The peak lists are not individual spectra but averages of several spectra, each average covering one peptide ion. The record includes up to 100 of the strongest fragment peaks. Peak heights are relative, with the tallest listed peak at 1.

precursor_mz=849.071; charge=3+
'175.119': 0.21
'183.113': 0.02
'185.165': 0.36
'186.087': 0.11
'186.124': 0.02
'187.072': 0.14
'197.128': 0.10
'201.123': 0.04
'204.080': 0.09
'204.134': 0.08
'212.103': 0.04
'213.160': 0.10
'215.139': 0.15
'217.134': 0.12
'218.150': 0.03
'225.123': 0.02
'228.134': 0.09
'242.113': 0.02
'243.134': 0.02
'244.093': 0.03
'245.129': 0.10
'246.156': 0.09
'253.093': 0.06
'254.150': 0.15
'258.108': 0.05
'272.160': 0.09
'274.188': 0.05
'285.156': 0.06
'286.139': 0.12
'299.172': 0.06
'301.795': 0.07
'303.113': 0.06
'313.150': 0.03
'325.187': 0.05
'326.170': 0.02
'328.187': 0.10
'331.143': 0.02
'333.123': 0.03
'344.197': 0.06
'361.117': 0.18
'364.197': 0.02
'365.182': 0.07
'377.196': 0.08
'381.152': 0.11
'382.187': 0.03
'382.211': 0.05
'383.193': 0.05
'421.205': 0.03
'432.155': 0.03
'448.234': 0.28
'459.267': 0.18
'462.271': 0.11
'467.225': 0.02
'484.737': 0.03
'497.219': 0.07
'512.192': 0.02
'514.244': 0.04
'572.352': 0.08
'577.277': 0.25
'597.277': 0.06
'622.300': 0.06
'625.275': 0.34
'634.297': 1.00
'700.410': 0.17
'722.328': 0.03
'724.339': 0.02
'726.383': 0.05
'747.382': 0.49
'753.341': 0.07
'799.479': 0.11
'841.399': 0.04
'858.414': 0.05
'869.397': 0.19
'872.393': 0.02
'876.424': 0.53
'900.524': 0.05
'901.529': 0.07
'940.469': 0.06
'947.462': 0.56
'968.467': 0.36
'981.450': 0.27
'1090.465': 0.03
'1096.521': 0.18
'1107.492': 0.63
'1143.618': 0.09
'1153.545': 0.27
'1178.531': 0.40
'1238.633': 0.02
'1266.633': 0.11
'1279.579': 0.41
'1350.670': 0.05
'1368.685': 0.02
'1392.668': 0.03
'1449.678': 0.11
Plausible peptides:
1) LMHDQPFVQGITAC[Carbamidomethyl]AEIGEAMAR, about even
2) LMHDQPFVQGLTAC[Carbamidomethyl]AEIGEAMAR, about even
Peak labels (best match):
- y1+, 175.119
- internal QG, 186.087
- internal GE, 187.072
- internal IT-H2O, 197.128
- internal IT, 215.139
- a2+, 217.134
- internal EI-H2O, 225.123
- internal VQ, 228.134
- internal EI, 243.134
- internal DQ, 244.093
- b2+, 245.129
- y2+, 246.156
- internal HD, 253.093
- internal GIT-H2O, 254.150
- internal GEA, 258.108
- internal GIT, 272.160
- internal VQG, 285.156
- internal QGI, 299.172
- internal AC[Carbamidomethyl]A, 303.113
- internal TAC[Carbamidomethyl], 333.123
- internal PFV, 344.197
- internal C[Carbamidomethyl]AE, 361.117
- y3+, 377.196
- internal HDQ, 381.152
- b3+, 382.187
- internal AC[Carbamidomethyl]AE, 432.155
- y4+, 448.234
- b8++, 484.737
- b4+, 497.219
- internal MHDQ, 512.192
- y5+, 577.277
- a5+, 597.277
- b5+, 625.275
- y6+, 634.297
- b6+, 722.328
- y7+, 747.382
- a7+, 841.399
- y8-H2O+, 858.414
- b7+, 869.397
- y8+, 876.424
- a8+, 940.469
- y9+, 947.462
- b8+, 968.467
- y10-NH3+, 1090.465
- b9+, 1096.521
- y10+, 1107.492
- b10+, 1153.545
- y11+, 1178.531
- a11+, 1238.633
- b11+, 1266.633
- y12+, 1279.579
- y13+, 1392.668
- y14+, 1449.678

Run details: Organism(s): Escherichia coli. Fragmentation type: HCD.